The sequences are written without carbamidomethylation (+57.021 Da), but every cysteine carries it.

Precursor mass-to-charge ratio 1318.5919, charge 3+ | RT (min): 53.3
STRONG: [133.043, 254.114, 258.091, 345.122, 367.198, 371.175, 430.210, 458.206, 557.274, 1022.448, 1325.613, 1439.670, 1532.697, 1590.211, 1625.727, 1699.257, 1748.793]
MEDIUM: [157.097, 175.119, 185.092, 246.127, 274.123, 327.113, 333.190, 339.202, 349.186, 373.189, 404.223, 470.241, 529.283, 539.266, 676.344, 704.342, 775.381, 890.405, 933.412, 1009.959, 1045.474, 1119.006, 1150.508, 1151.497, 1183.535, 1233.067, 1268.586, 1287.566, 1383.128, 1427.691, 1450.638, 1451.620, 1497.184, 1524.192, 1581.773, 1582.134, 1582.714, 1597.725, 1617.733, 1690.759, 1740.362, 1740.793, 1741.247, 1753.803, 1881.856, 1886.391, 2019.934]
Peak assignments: [(133.043, "imm. C(cam)"), (157.097, "a2"), (175.119, "y1"), (185.092, "b2"), (246.127, "int(CI-CO)"), (258.091, "int(PC)"), (274.123, "int(CI)"), (327.113, "b3-H2O"), (333.190, "y3"), (345.122, "b3"), (371.175, "int(PCI)"), (373.189, "int(CIV)"), (404.223, "y4"), (430.210, "a4"), (458.206, "b4"), (470.241, "int(PCIV)"), (529.283, "a5"), (539.266, "b5-H2O"), (557.274, "b5"), (704.342, "b6"), (775.381, "b7"), (890.405, "b8"), (1009.959, "y17++"), (1022.448, "y9"), (1045.474, "y18++"), (1119.006, "y19++"), (1150.508, "y10"), (1183.535, "y20++"), (1233.067, "y21++"), (1268.586, "y22++"), (1287.566, "y11"), (1325.613, "y23++"), (1383.128, "y24++"), (1439.670, "y25++"), (1450.638, "y12"), (1497.184, "y26++"), (1524.192, "y27-NH3++"), (1532.697, "y27++"), (1590.211, "y28++"), (1597.725, "y13"), (1625.727, "y29++"), (1690.759, "y30-NH3++"), (1699.257, "y30++"), (1748.793, "y31++"), (1753.803, "y15"), (1881.856, "y16")]
Putative peptide: SPCIVFADADLDNAVEFAHQGVFYHQGQCCIAASR [99%]
Calculated monoisotopic mass: 3952.7720 Da
Error: -4.6 ppm
Bonds covered: 27 of 34
From protein: Aldehyde dehydrogenase 1A1 (ALDH1A1, P48644)
Protein positions: 274-308
Species: Bos taurus
Neutral mass: 3952.754 Da
Order taken from the database: S1-P2, G21-V22, G27-I31, A33-S34

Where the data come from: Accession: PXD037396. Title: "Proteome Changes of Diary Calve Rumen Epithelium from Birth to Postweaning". Sample from Bos taurus. The study follows how the rumen epithelium of dairy calves changes in protein make-up from birth to after weaning. Male Holstein calves were sampled at day 0, 30, 60 and 90 of age, five per age. Their rumen epithelium was profiled by label-free shotgun proteomics. The protein sample was treated with trypsin for digestion. Instrument and fragmentation method: Q Exactive HF, HCD.